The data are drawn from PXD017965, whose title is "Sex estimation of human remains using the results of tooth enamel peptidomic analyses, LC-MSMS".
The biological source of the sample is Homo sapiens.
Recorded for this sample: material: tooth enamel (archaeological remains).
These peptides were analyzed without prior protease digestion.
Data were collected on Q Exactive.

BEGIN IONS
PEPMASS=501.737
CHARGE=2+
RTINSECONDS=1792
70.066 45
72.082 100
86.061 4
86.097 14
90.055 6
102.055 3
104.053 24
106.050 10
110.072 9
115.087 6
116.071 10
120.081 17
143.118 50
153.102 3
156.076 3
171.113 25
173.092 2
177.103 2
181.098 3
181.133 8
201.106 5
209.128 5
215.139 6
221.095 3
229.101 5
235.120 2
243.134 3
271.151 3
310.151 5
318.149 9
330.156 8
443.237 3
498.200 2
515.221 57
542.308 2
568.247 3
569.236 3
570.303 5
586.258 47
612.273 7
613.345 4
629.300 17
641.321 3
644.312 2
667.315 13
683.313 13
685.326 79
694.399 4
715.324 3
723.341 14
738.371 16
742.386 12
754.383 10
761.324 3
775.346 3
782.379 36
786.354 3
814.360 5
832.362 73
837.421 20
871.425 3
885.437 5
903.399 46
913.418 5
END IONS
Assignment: VAGGREDPMA (very strong, 99%)
Elemental formula: C40H67N13O15S
Calculated mass: 1001.4600 Da
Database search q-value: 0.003
Precursor neutral mass: 1001.459 Da
Order taken from the database: G4-E6
Peak identities:
72.082 imm. V
685.326 b(7)
832.362 y(8)
143.118 a(2)
903.399 y(9)
70.066 imm. P
782.379 b(8)
171.113 b(2)
104.053 imm. M
667.315 b(7)-H2O
754.383 a(8)
318.149 y(3)
90.055 y(1)
201.106 PM-CO internal
570.303 b(6)
229.101 PM internal
913.418 b(9)
221.095 y(2)
775.346 y(7)
153.102 b(2)-H2O
271.151 GGR internal
102.055 imm. E
542.308 a(6)